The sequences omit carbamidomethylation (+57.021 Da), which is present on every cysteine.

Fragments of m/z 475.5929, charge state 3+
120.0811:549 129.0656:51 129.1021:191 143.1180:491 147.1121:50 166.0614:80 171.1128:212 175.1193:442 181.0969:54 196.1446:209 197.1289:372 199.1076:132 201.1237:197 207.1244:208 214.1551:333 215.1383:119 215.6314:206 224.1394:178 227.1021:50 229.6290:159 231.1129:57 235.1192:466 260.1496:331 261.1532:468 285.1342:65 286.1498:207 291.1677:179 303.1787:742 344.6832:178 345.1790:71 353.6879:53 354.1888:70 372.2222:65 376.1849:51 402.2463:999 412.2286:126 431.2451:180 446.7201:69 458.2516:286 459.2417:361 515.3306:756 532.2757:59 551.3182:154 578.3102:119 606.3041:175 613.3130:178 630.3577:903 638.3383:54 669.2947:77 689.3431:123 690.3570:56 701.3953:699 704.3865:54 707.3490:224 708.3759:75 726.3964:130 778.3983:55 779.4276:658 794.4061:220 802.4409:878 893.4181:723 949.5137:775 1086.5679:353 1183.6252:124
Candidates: {"QLPHFTADLVQR": 0.99}
Mods: none; Chemical formula: C64H101N19O18; Precursor error: -0.2 ppm; Matched intensity: 61%; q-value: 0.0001; Measured neutral mass: 1423.757 Da; Order not shown by the fragments: Q1-L2
Annotation: 120.0811 imm(F); 175.1193 y1; 207.1244 internal-PH-CO; 214.1551 a2; 224.1394 b2-H2O; 229.6290 b4-H2O(2+); 235.1192 internal-PH; 285.1342 internal-HF; 286.1498 y2-NH3; 303.1787 y2; 353.6879 b6-H2O(2+); 402.2463 y3; 446.7201 b8-H2O(2+); 458.2516 b4-H2O; 515.3306 y4; 606.3041 b5-NH3; 630.3577 y5; 701.3953 y6; 707.3490 b6-NH3; 802.4409 y7; 893.4181 b8-NH3; 949.5137 y8; 1086.5679 y9; 1183.6252 y10

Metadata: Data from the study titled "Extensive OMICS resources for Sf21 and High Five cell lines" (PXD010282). Species in the dataset: Spodoptera frugiperda and Trichoplusia ni. Sample conditions: strain: High Five; material: cells; extract: tryptic peptides, high pH reversed-phase prefractionated; method: MaxQuant Andromeda peak list, HCD FTMS. Protease for the digest: trypsin. Fragments with a clear isotope pattern were recalculated as singly charged ions.